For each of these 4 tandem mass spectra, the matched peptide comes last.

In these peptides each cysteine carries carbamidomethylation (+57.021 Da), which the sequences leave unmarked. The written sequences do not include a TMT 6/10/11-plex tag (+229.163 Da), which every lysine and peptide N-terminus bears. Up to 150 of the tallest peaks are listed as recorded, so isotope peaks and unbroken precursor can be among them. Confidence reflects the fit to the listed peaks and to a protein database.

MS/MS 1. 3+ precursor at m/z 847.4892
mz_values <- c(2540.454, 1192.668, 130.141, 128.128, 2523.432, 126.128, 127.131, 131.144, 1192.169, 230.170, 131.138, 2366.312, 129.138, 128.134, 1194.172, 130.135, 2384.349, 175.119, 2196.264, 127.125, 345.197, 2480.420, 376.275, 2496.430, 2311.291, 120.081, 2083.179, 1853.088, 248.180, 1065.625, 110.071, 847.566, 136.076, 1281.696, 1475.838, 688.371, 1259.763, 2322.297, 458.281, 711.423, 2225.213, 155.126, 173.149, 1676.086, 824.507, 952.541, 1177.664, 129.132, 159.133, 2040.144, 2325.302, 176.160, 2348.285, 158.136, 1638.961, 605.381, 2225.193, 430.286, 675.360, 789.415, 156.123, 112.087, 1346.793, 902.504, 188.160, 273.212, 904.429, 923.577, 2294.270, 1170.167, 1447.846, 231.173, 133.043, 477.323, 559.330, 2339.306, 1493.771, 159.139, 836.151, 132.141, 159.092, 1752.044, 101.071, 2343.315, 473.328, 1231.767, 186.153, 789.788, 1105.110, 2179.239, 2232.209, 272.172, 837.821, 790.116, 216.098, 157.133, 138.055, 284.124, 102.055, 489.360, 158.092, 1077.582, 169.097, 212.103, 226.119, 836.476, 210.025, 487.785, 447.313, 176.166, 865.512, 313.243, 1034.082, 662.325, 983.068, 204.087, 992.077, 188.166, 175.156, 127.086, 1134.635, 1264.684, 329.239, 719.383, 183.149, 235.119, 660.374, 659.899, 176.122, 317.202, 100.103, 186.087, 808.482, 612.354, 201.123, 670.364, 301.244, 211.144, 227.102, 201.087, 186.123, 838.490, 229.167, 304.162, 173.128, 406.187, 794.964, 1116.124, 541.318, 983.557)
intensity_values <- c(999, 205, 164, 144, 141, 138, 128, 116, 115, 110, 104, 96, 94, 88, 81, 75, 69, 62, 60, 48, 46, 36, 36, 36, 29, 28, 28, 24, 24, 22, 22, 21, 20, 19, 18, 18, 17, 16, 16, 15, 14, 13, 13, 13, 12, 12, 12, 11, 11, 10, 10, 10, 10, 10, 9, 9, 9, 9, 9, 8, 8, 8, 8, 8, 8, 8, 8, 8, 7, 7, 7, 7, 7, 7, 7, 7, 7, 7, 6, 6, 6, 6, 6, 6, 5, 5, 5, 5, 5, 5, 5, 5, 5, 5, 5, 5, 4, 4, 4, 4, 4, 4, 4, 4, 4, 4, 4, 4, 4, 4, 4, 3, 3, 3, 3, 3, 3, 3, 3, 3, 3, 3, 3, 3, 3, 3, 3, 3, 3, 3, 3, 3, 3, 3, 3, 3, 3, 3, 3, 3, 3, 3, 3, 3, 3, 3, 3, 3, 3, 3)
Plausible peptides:
1. DLTETLKSELSGKFER (highly likely, 90%)
Chemical formula: C104[13C]12H193N24[15N]3O35; Error: -0.3 ppm; Matched intensity: 66%
Interpreted peaks: 175.119 y1, 304.162 y2, 226.119 y3²⁺, 808.482 y4, 865.512 y5, 952.541 y6, 1065.625 y7, 1281.696 y9, 1638.961 y10, 1752.044 y11, 1853.088 y12, 2083.179 y14, 2196.264 y15, 345.197 b1, 458.281 b2, 559.330 b3, 688.371 b4, 789.415 b5, 902.504 b6, 1259.763 b7, 1346.793 b8, 1475.838 b9, 794.964 b10²⁺, 158.092 y1-NH3, 1264.684 y9-NH3, 2179.239 y15-NH3, 541.318 b3-H2O, 670.364 b4-H2O, 317.202 a1, 430.286 a2, 660.374 a4, 1231.767 a7, 1447.846 a9, 2540.454 p, 102.055 E immonium, 112.087 R-NH3 immonium, 120.081 F immonium, 230.170 tag ion, 126.128 tag reporter, 127.125 tag reporter, 127.131 tag reporter, 128.128 tag reporter, 128.134 tag reporter, 129.132 tag reporter, 129.138 tag reporter, 130.135 tag reporter, 130.141 tag reporter, 131.138 tag reporter, 131.144 tag reporter, 132.141 tag reporter isotope, 176.122 y1 isotope, 231.173 tag ion isotope

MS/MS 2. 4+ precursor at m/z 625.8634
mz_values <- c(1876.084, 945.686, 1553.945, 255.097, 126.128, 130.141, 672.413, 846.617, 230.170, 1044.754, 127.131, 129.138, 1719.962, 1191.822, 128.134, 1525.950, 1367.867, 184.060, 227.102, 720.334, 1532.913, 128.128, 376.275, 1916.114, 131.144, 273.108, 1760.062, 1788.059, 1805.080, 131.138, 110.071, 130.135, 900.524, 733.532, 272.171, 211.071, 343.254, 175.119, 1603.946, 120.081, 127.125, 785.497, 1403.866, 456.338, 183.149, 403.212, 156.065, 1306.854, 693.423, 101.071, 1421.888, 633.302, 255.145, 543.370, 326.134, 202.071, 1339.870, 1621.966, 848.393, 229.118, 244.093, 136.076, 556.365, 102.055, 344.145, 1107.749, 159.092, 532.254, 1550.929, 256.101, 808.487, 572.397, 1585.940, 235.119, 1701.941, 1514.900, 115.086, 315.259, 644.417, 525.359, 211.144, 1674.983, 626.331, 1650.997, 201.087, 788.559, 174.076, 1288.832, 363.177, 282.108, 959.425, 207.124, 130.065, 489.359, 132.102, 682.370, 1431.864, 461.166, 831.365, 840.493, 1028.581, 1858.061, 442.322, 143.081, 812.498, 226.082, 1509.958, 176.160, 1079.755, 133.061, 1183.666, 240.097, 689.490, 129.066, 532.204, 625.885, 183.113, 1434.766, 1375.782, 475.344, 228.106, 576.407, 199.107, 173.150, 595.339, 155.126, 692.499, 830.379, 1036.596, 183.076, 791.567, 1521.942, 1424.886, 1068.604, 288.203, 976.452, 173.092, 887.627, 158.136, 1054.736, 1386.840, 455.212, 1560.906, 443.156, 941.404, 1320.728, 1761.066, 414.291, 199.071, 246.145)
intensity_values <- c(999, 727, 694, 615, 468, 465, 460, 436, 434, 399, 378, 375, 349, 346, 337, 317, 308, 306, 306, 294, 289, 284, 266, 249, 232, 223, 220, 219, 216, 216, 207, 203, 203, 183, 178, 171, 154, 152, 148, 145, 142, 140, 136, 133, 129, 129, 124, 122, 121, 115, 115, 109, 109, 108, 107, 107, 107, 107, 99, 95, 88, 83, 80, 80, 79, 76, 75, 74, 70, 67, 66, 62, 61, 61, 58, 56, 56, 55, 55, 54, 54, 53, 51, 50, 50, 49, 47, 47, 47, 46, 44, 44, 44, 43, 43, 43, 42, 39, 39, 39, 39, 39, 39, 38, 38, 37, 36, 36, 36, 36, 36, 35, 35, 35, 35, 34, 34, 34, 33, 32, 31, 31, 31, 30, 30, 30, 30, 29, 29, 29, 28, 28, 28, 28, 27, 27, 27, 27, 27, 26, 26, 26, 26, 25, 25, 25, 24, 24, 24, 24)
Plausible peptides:
1. KKYPYWPHQPIENL (highly likely, 90%)
Chemical formula: C112[13C]12H185N24[15N]3O27; Error: -0.1 ppm; Matched intensity: 34%
Interpreted peaks: 132.102 y1, 246.145 y2, 1107.749 b3, 1367.867 b5, 1553.945 b6, 1650.997 b7, 1788.059 b8, 1916.114 b9, 229.118 y2-NH3, 1079.755 a3, 1339.870 a5, 1525.950 a6, 1760.062 a8, 101.071 Q immonium, 102.055 E immonium, 110.071 H immonium, 136.076 Y immonium, 159.092 W immonium, 230.170 tag ion, 126.128 tag reporter, 127.125 tag reporter, 127.131 tag reporter, 128.128 tag reporter, 128.134 tag reporter, 129.138 tag reporter, 130.135 tag reporter, 130.141 tag reporter, 131.138 tag reporter, 131.144 tag reporter, 1761.066 a8 isotope

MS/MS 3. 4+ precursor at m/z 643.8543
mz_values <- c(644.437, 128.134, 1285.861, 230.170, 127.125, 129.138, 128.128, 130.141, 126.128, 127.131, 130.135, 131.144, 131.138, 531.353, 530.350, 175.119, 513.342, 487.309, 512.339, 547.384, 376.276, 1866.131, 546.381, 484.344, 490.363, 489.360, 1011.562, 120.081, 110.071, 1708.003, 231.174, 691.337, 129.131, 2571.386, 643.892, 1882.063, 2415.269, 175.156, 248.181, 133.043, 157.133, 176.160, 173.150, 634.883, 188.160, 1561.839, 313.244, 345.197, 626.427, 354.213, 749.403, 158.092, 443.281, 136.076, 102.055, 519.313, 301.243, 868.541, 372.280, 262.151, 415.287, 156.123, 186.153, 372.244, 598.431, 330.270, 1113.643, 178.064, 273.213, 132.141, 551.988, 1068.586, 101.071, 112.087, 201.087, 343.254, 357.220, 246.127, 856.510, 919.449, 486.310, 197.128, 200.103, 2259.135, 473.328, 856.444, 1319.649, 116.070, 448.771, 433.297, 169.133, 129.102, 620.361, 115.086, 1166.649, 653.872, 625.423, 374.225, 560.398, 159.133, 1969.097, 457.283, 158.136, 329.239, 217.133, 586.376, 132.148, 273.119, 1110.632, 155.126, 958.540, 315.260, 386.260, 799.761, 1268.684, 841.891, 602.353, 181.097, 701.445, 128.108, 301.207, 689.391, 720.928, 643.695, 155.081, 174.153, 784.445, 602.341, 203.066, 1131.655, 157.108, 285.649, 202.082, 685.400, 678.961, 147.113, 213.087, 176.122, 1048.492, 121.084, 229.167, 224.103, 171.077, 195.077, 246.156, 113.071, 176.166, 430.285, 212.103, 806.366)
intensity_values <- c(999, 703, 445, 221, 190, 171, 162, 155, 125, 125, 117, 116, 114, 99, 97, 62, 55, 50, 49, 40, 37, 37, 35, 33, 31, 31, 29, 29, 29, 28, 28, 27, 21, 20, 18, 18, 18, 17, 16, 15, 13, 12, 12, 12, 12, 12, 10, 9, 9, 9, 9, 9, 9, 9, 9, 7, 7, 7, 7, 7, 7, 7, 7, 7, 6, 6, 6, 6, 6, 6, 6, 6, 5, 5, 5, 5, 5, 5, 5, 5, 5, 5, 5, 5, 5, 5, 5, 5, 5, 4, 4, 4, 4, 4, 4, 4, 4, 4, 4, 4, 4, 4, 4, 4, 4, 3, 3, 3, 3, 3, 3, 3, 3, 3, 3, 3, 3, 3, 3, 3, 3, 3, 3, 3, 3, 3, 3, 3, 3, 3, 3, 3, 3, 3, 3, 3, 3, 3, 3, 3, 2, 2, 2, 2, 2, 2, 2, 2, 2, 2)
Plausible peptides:
1. DKGHDGVKELDSLNSDR (highly likely, 90%)
Chemical formula: C100[13C]12H185N28[15N]3O37; Error: +0.8 ppm; Matched intensity: 49%
Interpreted peaks: 175.119 y1, 691.337 y6, 806.366 y7, 919.449 y8, 1048.492 y9, 1561.839 y12, 345.197 b1, 448.771 b4²⁺, 1011.562 b5, 1068.586 b6, 551.988 b9³⁺, 1882.063 b11, 1969.097 b12, 157.108 y1-H2O, 158.092 y1-NH3, 273.119 y2-NH3, 102.055 E immonium, 110.071 H immonium, 112.087 R-NH3 immonium, 230.170 tag ion, 126.128 tag reporter, 127.125 tag reporter, 127.131 tag reporter, 128.128 tag reporter, 128.134 tag reporter, 129.131 tag reporter, 129.138 tag reporter, 130.135 tag reporter, 130.141 tag reporter, 131.138 tag reporter, 131.144 tag reporter, 132.141 tag reporter isotope, 132.148 tag reporter isotope, 176.122 y1 isotope, 231.174 tag ion isotope

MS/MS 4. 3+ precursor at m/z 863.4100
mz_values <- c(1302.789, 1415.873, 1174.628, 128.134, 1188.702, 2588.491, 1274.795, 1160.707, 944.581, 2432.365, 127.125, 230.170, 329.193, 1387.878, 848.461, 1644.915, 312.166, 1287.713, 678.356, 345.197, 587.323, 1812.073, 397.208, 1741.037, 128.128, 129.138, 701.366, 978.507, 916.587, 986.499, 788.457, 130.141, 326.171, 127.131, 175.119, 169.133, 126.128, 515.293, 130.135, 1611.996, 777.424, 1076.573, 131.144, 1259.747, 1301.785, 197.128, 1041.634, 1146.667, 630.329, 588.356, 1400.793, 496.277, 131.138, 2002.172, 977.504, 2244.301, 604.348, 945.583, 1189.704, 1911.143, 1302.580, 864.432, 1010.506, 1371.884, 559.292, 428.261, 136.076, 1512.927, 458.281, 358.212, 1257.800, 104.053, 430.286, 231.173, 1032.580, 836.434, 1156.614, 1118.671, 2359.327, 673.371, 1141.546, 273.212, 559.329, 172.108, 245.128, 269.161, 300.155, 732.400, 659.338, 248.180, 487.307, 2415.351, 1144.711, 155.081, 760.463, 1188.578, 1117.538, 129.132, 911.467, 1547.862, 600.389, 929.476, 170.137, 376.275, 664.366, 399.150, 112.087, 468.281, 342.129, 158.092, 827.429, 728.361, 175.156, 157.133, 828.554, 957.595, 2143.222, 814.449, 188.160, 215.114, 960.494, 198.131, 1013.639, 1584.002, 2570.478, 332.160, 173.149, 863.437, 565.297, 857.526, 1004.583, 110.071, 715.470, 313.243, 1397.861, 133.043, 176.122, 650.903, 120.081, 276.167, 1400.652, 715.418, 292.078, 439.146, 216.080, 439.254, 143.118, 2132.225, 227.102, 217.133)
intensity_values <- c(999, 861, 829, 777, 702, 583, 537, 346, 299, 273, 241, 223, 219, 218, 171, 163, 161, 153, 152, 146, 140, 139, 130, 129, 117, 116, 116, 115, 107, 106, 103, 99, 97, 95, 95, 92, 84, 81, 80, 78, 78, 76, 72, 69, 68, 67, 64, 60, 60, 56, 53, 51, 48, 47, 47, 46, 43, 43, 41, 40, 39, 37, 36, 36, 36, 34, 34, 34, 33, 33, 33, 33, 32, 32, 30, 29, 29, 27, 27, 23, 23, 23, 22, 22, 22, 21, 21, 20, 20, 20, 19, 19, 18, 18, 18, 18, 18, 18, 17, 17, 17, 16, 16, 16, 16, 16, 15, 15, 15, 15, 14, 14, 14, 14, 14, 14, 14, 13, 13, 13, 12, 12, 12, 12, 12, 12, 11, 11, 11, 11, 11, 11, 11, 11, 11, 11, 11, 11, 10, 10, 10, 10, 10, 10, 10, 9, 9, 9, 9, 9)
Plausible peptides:
1. SLGTPEDGMAVCMFMQNTLTR (highly likely, 90%)
Chemical formula: C105[13C]4H179N28[15N]O35S4; Error: -0.9 ppm; Matched intensity: 20%
Interpreted peaks: 175.119 y1, 276.167 y2, 732.400 y6, 1010.506 y8, 1141.546 y9, 1400.652 y11, 430.286 b2, 487.307 b3, 588.356 b4, 814.449 b6, 929.476 b7, 986.499 b8, 1117.538 b9, 1188.578 b10, 158.092 y1-NH3, 911.467 b7-H2O, 104.053 M immonium, 112.087 R-NH3 immonium, 120.081 F immonium, 133.043 C(cam) immonium, 230.170 tag ion, 126.128 tag reporter, 127.125 tag reporter, 127.131 tag reporter, 128.128 tag reporter, 128.134 tag reporter, 129.132 tag reporter, 129.138 tag reporter, 130.135 tag reporter, 130.141 tag reporter, 131.138 tag reporter, 131.144 tag reporter, 176.122 y1 isotope, 231.173 tag ion isotope

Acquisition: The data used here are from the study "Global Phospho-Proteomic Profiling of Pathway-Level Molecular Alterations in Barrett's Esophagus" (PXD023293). The sample under study is from Homo sapiens. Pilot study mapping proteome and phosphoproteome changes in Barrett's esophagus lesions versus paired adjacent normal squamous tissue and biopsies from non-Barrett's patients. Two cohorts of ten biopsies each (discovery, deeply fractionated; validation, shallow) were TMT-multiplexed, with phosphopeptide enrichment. Proteins were proteolysed with trypsin. What were the spectra measured on? Q Exactive HF-X. Multiply charged fragments may be listed at their singly charged m/z, since the data were charge-deconvoluted.